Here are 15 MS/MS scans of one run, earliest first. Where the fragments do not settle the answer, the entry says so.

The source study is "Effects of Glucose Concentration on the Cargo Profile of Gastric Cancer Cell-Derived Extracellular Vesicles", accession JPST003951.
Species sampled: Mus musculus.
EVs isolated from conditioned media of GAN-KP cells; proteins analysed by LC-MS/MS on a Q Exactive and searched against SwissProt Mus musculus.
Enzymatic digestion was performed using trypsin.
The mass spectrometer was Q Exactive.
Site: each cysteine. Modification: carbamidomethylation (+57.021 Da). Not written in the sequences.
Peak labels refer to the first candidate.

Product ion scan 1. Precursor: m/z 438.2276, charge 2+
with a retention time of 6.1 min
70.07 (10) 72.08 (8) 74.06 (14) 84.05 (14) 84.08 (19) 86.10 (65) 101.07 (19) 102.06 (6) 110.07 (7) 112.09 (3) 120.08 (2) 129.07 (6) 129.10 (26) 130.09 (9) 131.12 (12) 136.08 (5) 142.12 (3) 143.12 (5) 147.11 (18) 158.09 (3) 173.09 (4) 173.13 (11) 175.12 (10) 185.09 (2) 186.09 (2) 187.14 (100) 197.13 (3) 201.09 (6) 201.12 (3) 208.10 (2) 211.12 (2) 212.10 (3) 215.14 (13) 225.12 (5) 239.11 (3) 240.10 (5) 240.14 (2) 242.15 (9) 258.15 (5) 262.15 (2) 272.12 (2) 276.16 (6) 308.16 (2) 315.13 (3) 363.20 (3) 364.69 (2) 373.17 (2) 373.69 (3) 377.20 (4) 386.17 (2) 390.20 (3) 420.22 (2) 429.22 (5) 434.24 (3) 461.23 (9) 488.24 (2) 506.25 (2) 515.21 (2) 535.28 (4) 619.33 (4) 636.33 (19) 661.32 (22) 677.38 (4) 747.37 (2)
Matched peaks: 147.11 (y1); 276.16 (y2); 390.20 (y3); 461.23 (y4); 661.32 (y6); 215.14 (b2); 129.10 (y1-H2O); 130.09 (y1-NH3); 258.15 (y2-H2O); 373.17 (y3-NH3); 197.13 (b2-H2O); 74.06 (a1); 187.14 (a2); 429.22 (parent-H2O++); 158.09 (internal-AN-CO); 173.09 (internal-AE-CO); 186.09 (internal-AN); 201.09 (internal-AE); 272.12 (internal-AEA); 315.13 (internal-EAN); 386.17 (internal-AEAN); 84.05 (E-H2O immonium); 84.08 (K-NH3 immonium); 86.10 (L/I immonium); 102.06 (E immonium)
Top hit: TIAEANEK 0.99
Bond coverage: 5 of 7
Protein: Laminin subunit gamma-1 (Lamc1, P02468)
Protein's organism: Mus musculus

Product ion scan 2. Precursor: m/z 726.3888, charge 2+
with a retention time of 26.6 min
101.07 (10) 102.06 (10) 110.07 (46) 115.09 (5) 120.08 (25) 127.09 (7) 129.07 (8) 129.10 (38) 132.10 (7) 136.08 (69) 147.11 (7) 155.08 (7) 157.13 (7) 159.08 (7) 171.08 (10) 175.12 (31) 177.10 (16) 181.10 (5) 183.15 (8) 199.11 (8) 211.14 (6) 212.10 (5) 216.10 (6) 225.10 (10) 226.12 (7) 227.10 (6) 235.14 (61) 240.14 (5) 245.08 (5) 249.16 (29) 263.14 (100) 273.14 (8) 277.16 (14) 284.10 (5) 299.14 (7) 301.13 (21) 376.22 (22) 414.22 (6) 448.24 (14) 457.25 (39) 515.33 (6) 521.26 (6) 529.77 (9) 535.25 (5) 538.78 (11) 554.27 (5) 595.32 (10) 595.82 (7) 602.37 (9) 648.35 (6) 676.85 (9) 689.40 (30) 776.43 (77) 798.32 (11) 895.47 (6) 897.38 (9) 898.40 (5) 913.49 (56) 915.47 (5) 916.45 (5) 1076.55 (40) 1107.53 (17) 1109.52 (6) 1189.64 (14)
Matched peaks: 175.12 (y1); 515.33 (y5); 602.37 (y6); 689.40 (y7); 776.43 (y8); 913.49 (y9); 457.25 (y9++); 1076.55 (y10); 538.78 (y10++); 1189.64 (y11); 595.32 (y11++); 676.85 (y12++); 263.14 (b2); 376.22 (b3); 448.24 (y9-H2O++); 529.77 (y10-H2O++); 235.14 (a2); 225.10 (internal-HS); 249.16 (internal-YI-CO); 273.14 (internal-YH-CO); 277.16 (internal-YI); 301.13 (internal-YH); 414.22 (internal-IYH); 110.07 (H immonium); 136.08 (Y immonium)
Top hit: VYIYHSSSGGLLR 0.99
Bond coverage: 9 of 12
Protein: Integrin alpha-3 (Itga3, Q62470)
Protein's organism: Mus musculus

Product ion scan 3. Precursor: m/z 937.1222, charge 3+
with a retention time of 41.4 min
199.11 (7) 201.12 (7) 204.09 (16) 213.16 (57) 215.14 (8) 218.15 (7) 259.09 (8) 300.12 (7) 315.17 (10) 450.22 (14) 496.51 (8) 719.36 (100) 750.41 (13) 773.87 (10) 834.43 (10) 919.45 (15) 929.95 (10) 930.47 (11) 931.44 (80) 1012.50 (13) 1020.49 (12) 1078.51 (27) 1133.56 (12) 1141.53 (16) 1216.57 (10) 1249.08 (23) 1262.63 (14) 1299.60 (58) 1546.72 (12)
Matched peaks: 450.22 (y4); 719.36 (y7); 931.44 (y9); 1078.51 (y10); 929.95 (y17++); 213.16 (b2); 199.11 (internal-PT); 201.12 (internal-SL); 215.14 (internal-LT); 259.09 (internal-EE)
Top hit: VLTSEEEYSLLSDKHFPDPTASSEK 0.90
Bond coverage: 6 of 24
Protein: Protein Niban 1 (Niban1, Q3UW53)
Protein's organism: Mus musculus

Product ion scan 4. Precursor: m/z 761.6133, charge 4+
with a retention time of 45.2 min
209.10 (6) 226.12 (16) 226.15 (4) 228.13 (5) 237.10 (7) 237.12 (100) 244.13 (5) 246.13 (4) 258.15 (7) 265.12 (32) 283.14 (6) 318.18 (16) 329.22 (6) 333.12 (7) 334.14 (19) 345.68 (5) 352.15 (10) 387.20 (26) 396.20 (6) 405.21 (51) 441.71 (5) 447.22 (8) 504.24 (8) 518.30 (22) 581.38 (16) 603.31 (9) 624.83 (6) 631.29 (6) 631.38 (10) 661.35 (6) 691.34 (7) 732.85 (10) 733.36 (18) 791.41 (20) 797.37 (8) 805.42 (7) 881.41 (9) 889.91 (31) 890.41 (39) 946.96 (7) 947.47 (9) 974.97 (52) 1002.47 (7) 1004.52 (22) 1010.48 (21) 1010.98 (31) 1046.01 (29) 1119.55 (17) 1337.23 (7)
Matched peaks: 318.18 (y3); 405.21 (y4); 518.30 (y5); 631.38 (y6); 791.41 (y7); 396.20 (y7++); 1004.52 (y10); 1119.55 (y11); 732.85 (y14++); 797.37 (y15++); 889.91 (y17++); 974.97 (y19++); 1010.48 (y20++); 1046.01 (y21++); 265.12 (b2); 352.15 (b3); 244.13 (y2-NH3); 387.20 (y4-H2O); 881.41 (y17-NH3++); 334.14 (b3-H2O); 447.22 (b4-H2O); 504.24 (b5-H2O); 603.31 (b6-H2O); 237.12 (a2); 228.13 (internal-GLG); 258.15 (internal-SIG); 333.12 (internal-CTA); 890.41 (y17++ iso1); 1010.98 (y20++ iso1)
Top hit: TYSIGVCTAAAGLGQEGCKDGGVCLLSGNK 0.99
Bond coverage: 15 of 29
Protein: Cation-independent mannose-6-phosphate receptor (Igf2r, Q07113)
Protein's organism: Mus musculus

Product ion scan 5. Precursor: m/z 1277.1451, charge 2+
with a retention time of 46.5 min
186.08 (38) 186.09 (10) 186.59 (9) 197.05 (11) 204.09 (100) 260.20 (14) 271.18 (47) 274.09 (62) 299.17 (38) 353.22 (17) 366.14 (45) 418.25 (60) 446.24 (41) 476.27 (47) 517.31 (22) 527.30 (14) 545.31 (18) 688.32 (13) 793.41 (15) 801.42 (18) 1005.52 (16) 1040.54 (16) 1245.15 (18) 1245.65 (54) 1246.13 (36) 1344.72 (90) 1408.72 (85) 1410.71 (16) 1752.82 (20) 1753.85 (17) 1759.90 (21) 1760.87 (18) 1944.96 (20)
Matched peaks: 260.20 (y2); 476.27 (y4); 793.41 (y7); 1408.72 (y12); 186.09 (b3); 299.17 (b4); 446.24 (b5); 545.31 (b6); 801.42 (b9); 1760.87 (b18); 1344.72 (y12-CH4SO); 1759.90 (y17-CH4SO); 1944.96 (y19-CH4SO); 527.30 (b6-H2O); 271.18 (a4); 418.25 (a5); 517.31 (a6)
Top hit: GAGLFVGQAGTADPDKFQGM[Oxidation]ISELK 0.90
Bond coverage: 9 of 24
Protein: Collagen alpha-1(XVIII) chain (Col18a1, P39061)
Protein's organism: Mus musculus

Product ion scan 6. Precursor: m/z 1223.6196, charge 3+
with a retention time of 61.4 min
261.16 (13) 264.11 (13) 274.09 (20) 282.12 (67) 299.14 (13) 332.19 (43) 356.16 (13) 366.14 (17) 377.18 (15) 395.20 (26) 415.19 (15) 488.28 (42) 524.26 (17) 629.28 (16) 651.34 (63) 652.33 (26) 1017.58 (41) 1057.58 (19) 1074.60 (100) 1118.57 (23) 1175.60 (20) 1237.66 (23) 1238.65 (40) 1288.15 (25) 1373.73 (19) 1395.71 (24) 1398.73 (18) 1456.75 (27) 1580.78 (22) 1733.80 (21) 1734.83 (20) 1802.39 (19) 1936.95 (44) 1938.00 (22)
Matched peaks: 261.16 (y2); 332.19 (y3); 488.28 (y5); 651.34 (y6); 1017.58 (y10); 1074.60 (y11); 1237.66 (y12); 1395.71 (y14); 1936.95 (y20); 282.12 (b3); 395.20 (b4); 1057.58 (y11-NH3); 1580.78 (y30-NH3++); 264.11 (b3-H2O); 1175.60 (b11-H2O); 299.14 (internal-PNS); 356.16 (internal-PNSG); 377.18 (internal-YVN); 652.33 (internal-PESPLQ)
Top hit: GSHIPESPLQFYVNYPNSGSVSAYGPGLVYGVANK 0.90
Bond coverage: 11 of 34
Protein: Filamin-B (Flnb, Q80X90)
Protein's organism: Mus musculus

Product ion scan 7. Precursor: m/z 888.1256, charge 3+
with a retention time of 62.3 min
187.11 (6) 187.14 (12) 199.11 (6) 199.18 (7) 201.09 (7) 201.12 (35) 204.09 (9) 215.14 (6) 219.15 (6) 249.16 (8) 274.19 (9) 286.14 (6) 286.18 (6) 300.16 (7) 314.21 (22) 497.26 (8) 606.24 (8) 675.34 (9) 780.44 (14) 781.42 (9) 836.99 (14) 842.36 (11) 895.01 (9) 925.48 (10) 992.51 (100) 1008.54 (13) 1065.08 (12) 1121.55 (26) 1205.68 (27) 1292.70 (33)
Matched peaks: 274.19 (y2); 780.44 (y6); 992.51 (y8); 1121.55 (y9); 201.12 (b2); 314.21 (b3); 925.48 (b10-H2O); 187.11 (internal-VS); 201.09 (internal-AE); 286.14 (internal-IDG); 300.16 (internal-VAE); 606.24 (internal-PDTEY)
Top hit: SLLVSGDATVAEIDGLEPDTEYIVR 0.90
Bond coverage: 6 of 24
Protein: Collagen alpha-1(VII) chain (Col7a1, Q63870)
Protein's organism: Mus musculus

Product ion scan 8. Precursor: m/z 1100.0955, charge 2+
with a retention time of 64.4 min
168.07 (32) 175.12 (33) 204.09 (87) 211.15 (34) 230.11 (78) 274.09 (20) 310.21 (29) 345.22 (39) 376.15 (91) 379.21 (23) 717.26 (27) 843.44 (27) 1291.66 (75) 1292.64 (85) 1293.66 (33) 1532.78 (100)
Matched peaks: 175.12 (y1); 379.21 (y3); 1291.66 (y12); 1532.78 (y14); 230.11 (b2); 310.21 (internal-PLV)
Top hit: TQQPLVLQGPLDCGSLLGFR 0.90
Bond coverage: 5 of 19
Protein: Serine incorporator 2 (Serinc2, Q8K0E7)
Protein's organism: Mus musculus

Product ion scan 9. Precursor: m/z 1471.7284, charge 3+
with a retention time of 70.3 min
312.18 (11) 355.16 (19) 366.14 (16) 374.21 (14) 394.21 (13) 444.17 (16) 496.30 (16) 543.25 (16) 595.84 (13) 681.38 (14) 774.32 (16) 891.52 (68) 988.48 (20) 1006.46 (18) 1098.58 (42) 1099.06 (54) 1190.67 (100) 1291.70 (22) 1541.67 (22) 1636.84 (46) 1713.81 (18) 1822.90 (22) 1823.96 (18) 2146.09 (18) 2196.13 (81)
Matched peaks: 312.18 (y2); 496.30 (y4); 681.38 (y6); 891.52 (y8); 1190.67 (y11); 595.84 (y11++); 1291.70 (y12); 1636.84 (y15); 1822.90 (y16); 2196.13 (y19); 1098.58 (y19++); 543.25 (b5); 988.48 (b9); 374.21 (internal-PYL); 444.17 (internal-QADE)
Top hit: VQADEQFGIWLDSSSPEQTVPYLWSEETPTTPIGQAIHR 0.90
Bond coverage: 11 of 38
Protein: Cytoplasmic dynein 1 heavy chain 1 (Dync1h1, Q9JHU4)
Protein's organism: Mus musculus

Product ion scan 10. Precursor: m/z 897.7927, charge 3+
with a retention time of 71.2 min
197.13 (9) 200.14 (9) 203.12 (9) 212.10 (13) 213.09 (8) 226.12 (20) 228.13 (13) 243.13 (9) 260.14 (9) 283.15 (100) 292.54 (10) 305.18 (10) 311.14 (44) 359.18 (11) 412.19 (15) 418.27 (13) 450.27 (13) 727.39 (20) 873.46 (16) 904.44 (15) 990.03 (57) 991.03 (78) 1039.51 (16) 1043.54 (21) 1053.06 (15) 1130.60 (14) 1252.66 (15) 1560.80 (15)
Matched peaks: 305.18 (y3); 418.27 (y4); 1252.66 (y11); 990.03 (y17++); 311.14 (b2); 412.19 (b3); 283.15 (a2); 200.14 (internal-LN-CO); 213.09 (internal-DP); 226.12 (internal-PQ); 228.13 (internal-LN); 243.13 (internal-LE); 359.18 (internal-LNM); 727.39 (internal-PTRFPQ)
Top hit: YFTWDPTRFPQPLNMLEHLASK 0.90
Bond coverage: 6 of 21
Protein: Neutral alpha-glucosidase AB (Ganab, Q8BHN3)
Protein's organism: Mus musculus

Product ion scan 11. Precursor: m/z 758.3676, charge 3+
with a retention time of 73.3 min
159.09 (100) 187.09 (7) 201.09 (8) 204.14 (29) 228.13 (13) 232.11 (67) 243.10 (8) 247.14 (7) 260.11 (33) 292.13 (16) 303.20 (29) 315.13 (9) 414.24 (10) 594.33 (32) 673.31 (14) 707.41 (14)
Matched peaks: 204.14 (y2); 303.20 (y3); 594.33 (y5); 707.41 (y6); 260.11 (b2); 673.31 (b5); 414.24 (y4-NH3); 232.11 (a2); 201.09 (internal-EA); 228.13 (internal-LN); 292.13 (internal-YQ); 159.09 (W immonium)
Top hit: CVLNWFGDWSTEALYQVGK 0.90
Bond coverage: 6 of 18
Protein: Cytoplasmic dynein 1 heavy chain 1 (Dync1h1, Q9JHU4)
Protein's organism: Mus musculus

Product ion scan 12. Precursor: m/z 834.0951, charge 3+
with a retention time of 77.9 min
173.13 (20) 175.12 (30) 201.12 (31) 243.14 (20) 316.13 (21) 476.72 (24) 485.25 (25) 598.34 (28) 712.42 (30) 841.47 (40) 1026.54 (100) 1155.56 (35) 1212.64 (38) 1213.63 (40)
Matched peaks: 175.12 (y1); 485.25 (y3); 598.34 (y4); 1026.54 (y7); 1212.64 (y9); 201.12 (b2); 173.13 (a2); 243.14 (internal-EL); 316.13 (internal-WE)
Top hit: VTPGTGDFQGQSISVWELLFYR 0.90
Bond coverage: 6 of 21
Protein: Epiplakin (Eppk1, Q8R0W0)
Protein's organism: Mus musculus

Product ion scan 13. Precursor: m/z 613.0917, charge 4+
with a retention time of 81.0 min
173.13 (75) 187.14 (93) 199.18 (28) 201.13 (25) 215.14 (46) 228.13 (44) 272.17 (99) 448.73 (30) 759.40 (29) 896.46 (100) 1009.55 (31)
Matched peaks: 272.17 (y2); 759.40 (y7); 896.46 (y8); 448.73 (y8++); 1009.55 (y9); 215.14 (b2); 187.14 (a2); 173.13 (internal-SI-CO); 201.13 (internal-SI); 228.13 (internal-IN)
Top hit: TLLEGSGLESIINIIHSSLAEPR 0.60

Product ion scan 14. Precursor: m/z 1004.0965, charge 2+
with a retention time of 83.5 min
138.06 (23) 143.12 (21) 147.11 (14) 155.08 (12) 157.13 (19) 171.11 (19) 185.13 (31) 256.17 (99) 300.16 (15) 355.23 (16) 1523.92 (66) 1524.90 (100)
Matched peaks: 147.11 (y1); 1523.92 (y14); 185.13 (b2); 256.17 (b3); 355.23 (b4); 157.13 (a2); 143.12 (internal-AV-CO); 155.08 (internal-PG); 171.11 (internal-AV); 300.16 (internal-AVE)
Top hit: ALAVEPGLTAQVLELLLEK 0.90
Bond coverage: 5 of 18
Protein: Maestro heat-like repeat-containing protein family member 1 (Mroh1, E0CZ22)
Protein's organism: Mus musculus

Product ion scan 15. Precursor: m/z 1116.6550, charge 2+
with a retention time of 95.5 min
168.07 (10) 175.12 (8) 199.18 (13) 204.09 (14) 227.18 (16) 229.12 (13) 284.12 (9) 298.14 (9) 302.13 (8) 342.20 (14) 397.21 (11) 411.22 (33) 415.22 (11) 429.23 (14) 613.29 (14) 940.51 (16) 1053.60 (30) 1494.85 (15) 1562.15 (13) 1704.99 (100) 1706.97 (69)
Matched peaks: 175.12 (y1); 613.29 (y5); 940.51 (y8); 1053.60 (y9); 1494.85 (y13); 1704.99 (y15); 227.18 (b2); 342.20 (b3); 429.23 (b4); 411.22 (b4-H2O); 199.18 (a2); 229.12 (internal-ID); 284.12 (internal-DSV-H2O); 302.13 (internal-DSV); 415.22 (internal-IDSV)
Top hit: LIDSVPLTNLLLTLLSTSYR 0.90
Bond coverage: 9 of 19
Protein: E3 ubiquitin-protein ligase UBR4 (Ubr4, A2AN08)
Protein's organism: Mus musculus